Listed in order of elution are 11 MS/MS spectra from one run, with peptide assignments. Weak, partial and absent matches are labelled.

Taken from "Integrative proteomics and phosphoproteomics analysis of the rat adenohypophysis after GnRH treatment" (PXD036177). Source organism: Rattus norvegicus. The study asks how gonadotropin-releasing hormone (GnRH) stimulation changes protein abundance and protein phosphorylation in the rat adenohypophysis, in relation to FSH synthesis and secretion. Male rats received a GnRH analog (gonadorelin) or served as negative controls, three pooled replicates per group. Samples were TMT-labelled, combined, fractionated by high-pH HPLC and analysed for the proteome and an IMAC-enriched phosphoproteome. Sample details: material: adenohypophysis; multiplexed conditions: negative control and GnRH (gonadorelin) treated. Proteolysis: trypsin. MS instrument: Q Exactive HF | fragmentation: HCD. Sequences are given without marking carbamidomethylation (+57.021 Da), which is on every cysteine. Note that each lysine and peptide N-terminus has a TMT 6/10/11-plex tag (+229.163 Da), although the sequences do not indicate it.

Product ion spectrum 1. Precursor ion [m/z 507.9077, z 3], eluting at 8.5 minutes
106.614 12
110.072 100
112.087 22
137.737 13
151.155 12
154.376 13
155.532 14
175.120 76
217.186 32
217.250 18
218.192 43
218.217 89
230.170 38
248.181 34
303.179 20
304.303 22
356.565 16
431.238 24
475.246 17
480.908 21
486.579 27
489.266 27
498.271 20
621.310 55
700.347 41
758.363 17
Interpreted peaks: nothing assigned
Best candidate: no peptide assigned

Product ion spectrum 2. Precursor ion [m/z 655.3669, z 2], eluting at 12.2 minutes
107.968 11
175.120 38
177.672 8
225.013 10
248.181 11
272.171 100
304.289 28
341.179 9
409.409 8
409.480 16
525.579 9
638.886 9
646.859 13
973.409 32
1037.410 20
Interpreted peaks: nothing assigned
Best candidate: unassigned

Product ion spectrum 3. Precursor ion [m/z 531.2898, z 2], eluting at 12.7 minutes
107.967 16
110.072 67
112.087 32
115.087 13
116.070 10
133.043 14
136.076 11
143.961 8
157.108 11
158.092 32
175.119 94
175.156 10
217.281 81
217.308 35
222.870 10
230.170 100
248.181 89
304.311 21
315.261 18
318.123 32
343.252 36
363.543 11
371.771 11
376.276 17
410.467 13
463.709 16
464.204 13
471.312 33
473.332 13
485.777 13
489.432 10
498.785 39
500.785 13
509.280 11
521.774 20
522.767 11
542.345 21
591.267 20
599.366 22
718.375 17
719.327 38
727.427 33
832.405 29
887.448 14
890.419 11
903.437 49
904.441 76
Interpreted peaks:
mz,ion
112.087,imm. R-NH3
133.043,imm. C(cam)
157.108,y1-H2O
158.092,y1-NH3
175.119,y1
230.170,intact tag
315.261,a1
318.123,y2-NH3
343.252,b1
471.312,b2
522.767,p-NH3 2+
542.345,b3
591.267,y5
599.366,b4
719.327,y6
727.427,b5
887.448,b6
Best candidate: LQAGQCR, 90%

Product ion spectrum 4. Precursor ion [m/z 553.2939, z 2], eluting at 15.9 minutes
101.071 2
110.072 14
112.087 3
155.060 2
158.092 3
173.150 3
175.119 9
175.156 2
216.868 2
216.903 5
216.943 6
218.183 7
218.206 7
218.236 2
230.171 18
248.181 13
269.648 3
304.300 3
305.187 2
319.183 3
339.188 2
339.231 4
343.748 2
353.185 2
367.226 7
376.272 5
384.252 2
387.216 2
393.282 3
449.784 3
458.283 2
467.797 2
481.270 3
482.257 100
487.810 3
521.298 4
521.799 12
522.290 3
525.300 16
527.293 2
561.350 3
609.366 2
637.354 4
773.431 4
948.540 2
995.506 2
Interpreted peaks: nothing assigned
Best candidate: no peptide assigned

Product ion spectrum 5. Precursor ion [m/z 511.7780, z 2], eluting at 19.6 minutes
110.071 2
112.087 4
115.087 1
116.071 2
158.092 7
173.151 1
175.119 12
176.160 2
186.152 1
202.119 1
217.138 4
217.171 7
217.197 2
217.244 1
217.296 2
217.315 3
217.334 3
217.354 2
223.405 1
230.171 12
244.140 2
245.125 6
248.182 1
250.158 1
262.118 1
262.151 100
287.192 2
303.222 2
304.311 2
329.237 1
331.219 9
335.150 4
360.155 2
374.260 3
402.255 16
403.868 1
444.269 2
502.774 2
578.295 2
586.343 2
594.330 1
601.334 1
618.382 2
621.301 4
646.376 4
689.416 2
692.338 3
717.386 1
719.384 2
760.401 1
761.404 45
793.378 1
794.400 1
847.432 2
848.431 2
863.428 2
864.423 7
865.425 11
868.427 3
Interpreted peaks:
mz,ion
112.087,imm. R-NH3
158.092,y1-NH3
175.119,y1
230.171,intact tag
244.140,y2-H2O
245.125,y2-NH3
262.151,y2
303.222,a1
331.219,b1
360.155,y3-NH3
374.260,a2
402.255,b2
502.774,p-H2O 2+
618.382,a4
621.301,y5
646.376,b4
692.338,y6
761.404,b5
848.431,b6
Best candidate: TAPFDSR, 55%

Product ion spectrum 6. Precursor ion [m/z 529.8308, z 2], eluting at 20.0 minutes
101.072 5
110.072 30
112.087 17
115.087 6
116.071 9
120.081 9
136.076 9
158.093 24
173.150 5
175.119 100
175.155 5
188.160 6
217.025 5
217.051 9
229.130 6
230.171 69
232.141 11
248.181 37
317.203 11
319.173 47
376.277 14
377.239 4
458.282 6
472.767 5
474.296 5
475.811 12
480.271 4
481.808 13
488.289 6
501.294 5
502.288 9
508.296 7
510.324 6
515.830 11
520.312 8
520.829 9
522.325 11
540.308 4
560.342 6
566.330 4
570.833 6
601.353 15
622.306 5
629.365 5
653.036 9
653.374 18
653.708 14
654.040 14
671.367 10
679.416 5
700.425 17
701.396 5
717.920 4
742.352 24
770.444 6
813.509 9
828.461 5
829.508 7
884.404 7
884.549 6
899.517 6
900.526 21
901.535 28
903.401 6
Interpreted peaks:
mz,ion
101.072,imm. Q
112.087,imm. R-NH3
158.093,y1-NH3
175.119,y1
229.130,y2-NH3
230.171,intact tag
317.203,b1
474.296,a3
502.288,b3
520.829,p-H2O 2+
601.353,b4
700.425,b5
813.509,b6
884.549,b7
Best candidate: SQGVVLAR, 80%

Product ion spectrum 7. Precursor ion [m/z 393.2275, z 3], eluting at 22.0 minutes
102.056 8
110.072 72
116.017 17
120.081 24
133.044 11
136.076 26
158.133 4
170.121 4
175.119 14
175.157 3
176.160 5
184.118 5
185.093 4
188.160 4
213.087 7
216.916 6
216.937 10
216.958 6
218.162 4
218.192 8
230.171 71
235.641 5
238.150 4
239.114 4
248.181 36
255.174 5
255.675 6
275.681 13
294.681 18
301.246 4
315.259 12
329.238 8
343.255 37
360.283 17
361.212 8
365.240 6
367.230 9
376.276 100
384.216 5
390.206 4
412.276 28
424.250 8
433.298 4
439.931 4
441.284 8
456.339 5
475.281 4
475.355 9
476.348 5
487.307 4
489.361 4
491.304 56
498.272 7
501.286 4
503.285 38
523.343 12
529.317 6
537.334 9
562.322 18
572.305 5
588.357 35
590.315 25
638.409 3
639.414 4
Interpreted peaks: nothing assigned
Best candidate: no peptide assigned

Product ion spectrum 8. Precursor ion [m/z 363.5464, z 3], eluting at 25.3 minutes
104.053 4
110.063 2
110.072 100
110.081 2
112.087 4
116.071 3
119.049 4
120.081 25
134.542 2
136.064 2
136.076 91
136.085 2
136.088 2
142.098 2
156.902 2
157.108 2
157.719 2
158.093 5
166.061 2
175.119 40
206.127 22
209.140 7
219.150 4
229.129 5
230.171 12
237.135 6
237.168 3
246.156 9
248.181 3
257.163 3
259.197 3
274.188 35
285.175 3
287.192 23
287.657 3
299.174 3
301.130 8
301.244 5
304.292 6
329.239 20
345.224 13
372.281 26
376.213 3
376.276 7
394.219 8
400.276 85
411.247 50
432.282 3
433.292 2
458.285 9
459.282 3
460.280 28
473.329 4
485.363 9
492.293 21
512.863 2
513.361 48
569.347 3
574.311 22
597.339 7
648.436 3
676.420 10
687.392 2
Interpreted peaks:
mz,ion
104.053,imm. M
110.072,imm. H
112.087,imm. R-NH3
120.081,imm. F
157.108,y1-H2O
158.093,y1-NH3
175.119,y1
229.129,y2-NH3
230.171,intact tag
246.156,y2
299.174,b3 2+
301.244,a1
329.239,b1
345.224,y3
432.282,a2
460.280,b2
492.293,y4
569.347,a3
597.339,b3
Best candidate: VMHFVAR, 80%

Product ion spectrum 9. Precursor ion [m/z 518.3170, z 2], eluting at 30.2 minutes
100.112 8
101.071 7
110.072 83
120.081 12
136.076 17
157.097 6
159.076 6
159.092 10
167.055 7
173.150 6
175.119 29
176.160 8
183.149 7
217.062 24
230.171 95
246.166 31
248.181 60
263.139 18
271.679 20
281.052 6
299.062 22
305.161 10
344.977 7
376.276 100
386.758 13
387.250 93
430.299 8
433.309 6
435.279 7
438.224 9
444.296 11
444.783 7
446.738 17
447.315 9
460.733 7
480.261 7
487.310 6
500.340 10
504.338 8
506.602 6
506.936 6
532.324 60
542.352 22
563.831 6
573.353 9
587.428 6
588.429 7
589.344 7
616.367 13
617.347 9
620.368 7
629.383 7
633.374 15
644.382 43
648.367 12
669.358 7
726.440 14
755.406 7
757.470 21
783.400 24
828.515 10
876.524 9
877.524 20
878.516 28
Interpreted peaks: nothing assigned
Best candidate: not identified

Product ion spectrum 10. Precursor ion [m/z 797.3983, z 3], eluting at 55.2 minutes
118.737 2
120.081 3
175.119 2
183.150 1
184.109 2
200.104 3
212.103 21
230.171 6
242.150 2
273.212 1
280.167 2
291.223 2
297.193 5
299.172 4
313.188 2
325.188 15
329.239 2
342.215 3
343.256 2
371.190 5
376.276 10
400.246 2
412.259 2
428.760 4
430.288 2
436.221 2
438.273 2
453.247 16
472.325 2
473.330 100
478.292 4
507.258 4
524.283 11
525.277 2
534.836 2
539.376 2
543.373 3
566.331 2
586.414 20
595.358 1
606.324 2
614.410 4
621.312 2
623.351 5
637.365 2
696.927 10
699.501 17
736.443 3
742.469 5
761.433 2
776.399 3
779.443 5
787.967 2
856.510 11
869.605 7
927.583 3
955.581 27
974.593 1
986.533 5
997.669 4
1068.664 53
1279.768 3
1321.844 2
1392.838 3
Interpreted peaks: nothing assigned
Best candidate: no confident match
A peptide near this m/z would explain some peaks: VTIAQGGVLPNIQAVLLPK, charge 3, m/z 797.17; its peaks: y1 376.276, b2 430.288, y2 473.330, b3 543.373, y3 586.414, b4 614.410, y4 699.501, b5 742.469, b7 856.510, y6 869.605, b8 955.581, b9 1068.664, y10 1321.844, b12 1392.838

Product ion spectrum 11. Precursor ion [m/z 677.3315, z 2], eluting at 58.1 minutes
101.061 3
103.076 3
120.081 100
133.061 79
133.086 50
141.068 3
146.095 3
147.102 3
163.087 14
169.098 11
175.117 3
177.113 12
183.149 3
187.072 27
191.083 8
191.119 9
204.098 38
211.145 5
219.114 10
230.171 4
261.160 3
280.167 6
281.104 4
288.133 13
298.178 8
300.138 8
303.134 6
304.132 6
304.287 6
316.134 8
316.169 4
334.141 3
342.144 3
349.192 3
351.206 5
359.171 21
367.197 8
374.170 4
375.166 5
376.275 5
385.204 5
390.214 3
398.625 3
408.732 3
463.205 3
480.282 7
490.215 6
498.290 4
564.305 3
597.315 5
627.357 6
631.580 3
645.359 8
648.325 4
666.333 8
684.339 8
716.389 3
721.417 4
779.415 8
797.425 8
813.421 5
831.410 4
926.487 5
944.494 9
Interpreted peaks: nothing assigned
Best candidate: no confident match